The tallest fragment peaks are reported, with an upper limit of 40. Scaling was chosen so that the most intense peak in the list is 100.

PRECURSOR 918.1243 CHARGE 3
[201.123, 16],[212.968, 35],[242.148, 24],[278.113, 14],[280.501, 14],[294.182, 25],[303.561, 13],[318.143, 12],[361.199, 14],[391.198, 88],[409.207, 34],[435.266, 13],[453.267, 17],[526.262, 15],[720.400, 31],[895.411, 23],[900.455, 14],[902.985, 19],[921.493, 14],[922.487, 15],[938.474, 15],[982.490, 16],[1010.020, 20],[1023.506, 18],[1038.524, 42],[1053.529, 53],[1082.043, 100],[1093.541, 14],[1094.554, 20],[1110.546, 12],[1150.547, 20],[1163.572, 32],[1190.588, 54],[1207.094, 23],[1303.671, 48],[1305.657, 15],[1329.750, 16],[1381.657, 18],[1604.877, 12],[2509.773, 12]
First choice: EPLSYSGGSAAQSTILHAFDEFLGVR
Chance of being right: 0.90
Modified residues: none
Precursor error: +0.2 ppm
Matched intensity: 48%
Cleavages seen: 10 of 25
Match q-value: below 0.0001
Protein: Indoleamine 2,3-dioxygenase 2 (IDO2, E1BPE1)
Protein positions: 259-284
Taxon: Bos taurus
Neutral mass: 2751.351 Da
Order taken from the database: E1-L3, G8-I15, F19-D20, E21-R26
Peak annotations:
  1082.043 y21 2+
  1190.588 y10
  1053.529 y9
  1303.671 y11
  1038.524 y20 2+
  409.207 b4-H2O
  1163.572 y22 2+
  720.400 y6
  1207.094 y23 2+
  1010.020 y19 2+
  982.490 y8
  201.123 int LS
  435.266 int ILHA

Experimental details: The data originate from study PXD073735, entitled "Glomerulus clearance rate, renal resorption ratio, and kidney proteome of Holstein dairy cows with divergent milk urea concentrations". The sample is from Bos taurus. Experimental condition: strain: German Holstein; material: kidney cortex and medulla; medium: total mixed ration, 15% crude protein. Digested with trypsin. Mass spectrometer used: Q Exactive HF.